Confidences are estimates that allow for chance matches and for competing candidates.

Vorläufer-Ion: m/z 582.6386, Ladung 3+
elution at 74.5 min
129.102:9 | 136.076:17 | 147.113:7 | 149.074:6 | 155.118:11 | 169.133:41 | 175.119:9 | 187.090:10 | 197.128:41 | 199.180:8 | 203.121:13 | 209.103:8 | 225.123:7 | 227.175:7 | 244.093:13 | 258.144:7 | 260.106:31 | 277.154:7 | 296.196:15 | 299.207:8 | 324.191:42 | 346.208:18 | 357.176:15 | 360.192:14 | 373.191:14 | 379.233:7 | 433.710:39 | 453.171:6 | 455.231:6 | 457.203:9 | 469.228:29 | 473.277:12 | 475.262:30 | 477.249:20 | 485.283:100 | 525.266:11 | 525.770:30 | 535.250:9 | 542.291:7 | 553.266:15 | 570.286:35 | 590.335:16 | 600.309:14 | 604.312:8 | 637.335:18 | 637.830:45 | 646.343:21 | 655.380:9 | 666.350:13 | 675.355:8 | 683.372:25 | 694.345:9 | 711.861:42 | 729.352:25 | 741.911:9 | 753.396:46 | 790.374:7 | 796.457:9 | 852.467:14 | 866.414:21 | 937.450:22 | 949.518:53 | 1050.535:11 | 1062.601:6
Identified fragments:
y1+: 175.119
a2+: 197.128
int LL-CO: 199.180
int AH: 209.103
b2+: 225.123
int LL: 227.175
int MQ: 260.106
a3+: 296.196
b3+: 324.191
int MQL: 373.191
y7++: 433.710
int AHED: 453.171
b4+: 455.231
y8++: 469.228
y4+: 485.283
y9++: 525.770
y5+: 600.309
y11-H2O++: 637.335
y11-NH3++: 637.830
y11++: 646.343
y12++: 711.861
y6+: 729.352
y7+: 866.414
y8+: 937.450
y9+: 1050.535
Proposed sequence: (-17.03)-QLVMQLLAHEDPNVR (very high)
Mods: cyclisation to pyroglutamate on the N-terminus | Elemental formula: C76H124N22O23S | Share of listed intensity explained: 51% | Protein: ATPase V1 complex subunit H C-terminal domain-containing protein (PSYICH_LOCUS10619, A0A9P0D3Q9) | Residues: 467-481 | Organism: Psylliodes chrysocephalus | Neutral mass: 1744.894 Da

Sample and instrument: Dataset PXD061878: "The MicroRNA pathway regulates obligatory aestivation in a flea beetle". The sample was taken from Psylliodes chrysocephalus. Sample conditions: material: whole body, adult females (pool of 4). Protease used: trypsin. Acquisition: HCD on Q Exactive.